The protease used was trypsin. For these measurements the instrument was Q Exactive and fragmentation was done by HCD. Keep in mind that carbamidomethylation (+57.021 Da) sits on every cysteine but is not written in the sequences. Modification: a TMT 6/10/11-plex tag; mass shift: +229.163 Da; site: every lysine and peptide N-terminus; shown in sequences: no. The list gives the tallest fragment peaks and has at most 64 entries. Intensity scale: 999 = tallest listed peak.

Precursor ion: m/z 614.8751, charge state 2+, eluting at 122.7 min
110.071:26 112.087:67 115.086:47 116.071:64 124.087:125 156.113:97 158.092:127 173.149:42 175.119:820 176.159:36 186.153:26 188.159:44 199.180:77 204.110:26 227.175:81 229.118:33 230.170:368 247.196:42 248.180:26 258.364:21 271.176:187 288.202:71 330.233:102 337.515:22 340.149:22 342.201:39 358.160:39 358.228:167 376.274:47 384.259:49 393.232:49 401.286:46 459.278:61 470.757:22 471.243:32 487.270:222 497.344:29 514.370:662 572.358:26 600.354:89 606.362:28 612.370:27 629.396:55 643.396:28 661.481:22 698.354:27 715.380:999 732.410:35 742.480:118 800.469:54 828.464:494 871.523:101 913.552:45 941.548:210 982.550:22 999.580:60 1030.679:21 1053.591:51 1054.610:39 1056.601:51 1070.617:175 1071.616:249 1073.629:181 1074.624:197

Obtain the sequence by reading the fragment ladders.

Given a precursor m/z of 614.8751 and a charge of 2+, the neutral mass equals 1227.736 Da.

y ions: C-terminus first, starting mass water plus a proton (19.018):
y1 175.119: +156.101 = R
y2 288.202: +113.083 = L/I
y3 401.286: +113.084 = L/I
y4 514.370: +113.084 = L/I
y5 629.396: +115.026 = D
y6 742.480: +113.084 = L/I
y7 871.523: +129.043 = E
The gap from the last y ion to the whole peptide (MH+) is 357.22, which corresponds to Q with the terminal +229.16

Take a proton (1.007) as the start and read the b series from the N-terminus:
b1 358.228: +357.221 = Q with the terminal +229.16
b2 487.270: +129.042 = E
b3 600.354: +113.084 = L/I
b4 715.380: +115.026 = D
b5 828.464: +113.084 = L/I
b6 941.548: +113.084 = L/I
What remains between the final b ion and the whole peptide (MH+, less water)? 269.18 = tentatively L/I + R, order unknown

The matched peptide is QELDLLLR, calculated mass 1227.739 Da. Telling L from I takes more than these masses.

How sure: 85%
Not ruled out: QELDLILR (confidence 10%)
Peak labels (first sequence): 715.380 (b4); 175.119 (y1); 514.370 (y4); 828.464 (b5); 230.170 (whole tag); 487.270 (b2); 941.548 (b6); 271.176 (y2-NH3); 358.228 (b1); 158.092 (y1-NH3); 742.480 (y6); 330.233 (a1); 871.523 (y7); 600.354 (b3); 227.175 (internal LL); 199.180 (internal LL-CO); 288.202 (y2); 112.087 (imm. R-NH3); 459.278 (a2); 629.396 (y5); 800.469 (a5); 384.259 (y3-NH3); 401.286 (y3); 913.552 (a6); 342.201 (internal LDL); 358.160 (internal ELD); 229.118 (internal LD); 471.243 (internal ELDL); 497.344 (y4-NH3); 606.362 (prec-NH3 2+); 698.354 (b4-NH3); 612.370 (y5-NH3); 572.358 (a3); 340.149 (internal ELD-H2O)